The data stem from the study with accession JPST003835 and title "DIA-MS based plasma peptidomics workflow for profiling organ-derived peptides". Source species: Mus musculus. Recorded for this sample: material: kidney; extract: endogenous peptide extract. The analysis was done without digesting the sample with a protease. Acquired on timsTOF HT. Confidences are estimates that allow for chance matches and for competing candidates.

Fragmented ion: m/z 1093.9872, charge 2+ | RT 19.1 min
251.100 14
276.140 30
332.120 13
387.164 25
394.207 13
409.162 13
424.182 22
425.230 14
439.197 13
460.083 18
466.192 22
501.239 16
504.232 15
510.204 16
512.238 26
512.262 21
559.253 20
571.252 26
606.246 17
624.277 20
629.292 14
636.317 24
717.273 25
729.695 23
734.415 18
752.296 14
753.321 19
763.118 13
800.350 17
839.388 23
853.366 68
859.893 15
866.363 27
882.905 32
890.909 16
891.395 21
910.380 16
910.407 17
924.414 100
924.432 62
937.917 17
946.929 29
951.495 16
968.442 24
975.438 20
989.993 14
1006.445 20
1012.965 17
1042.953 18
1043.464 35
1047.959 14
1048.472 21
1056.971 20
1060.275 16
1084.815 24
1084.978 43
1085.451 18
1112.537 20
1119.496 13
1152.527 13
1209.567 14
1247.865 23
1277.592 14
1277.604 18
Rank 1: SASYSQQTGPQQPQQFQGYG 0.90
Mods: none
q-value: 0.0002
Protein: TFG protein (Tfg, Q9Z1A1)
Taxon: Mus musculus
Observed mass: 2185.960 Da
Order not fixed by the main ion series: S1-T8, P10-Q12, P13-Q15, Q17-G20
Identified fragments: y4 at 424.182 | int SYSQ at 466.192 | y5 at 571.252 | b6-H2O at 606.246 | b8 at 853.366 | b9 at 910.380 | y8 at 924.414 | parent-H2O 2+ at 1084.978 | y11 at 1277.592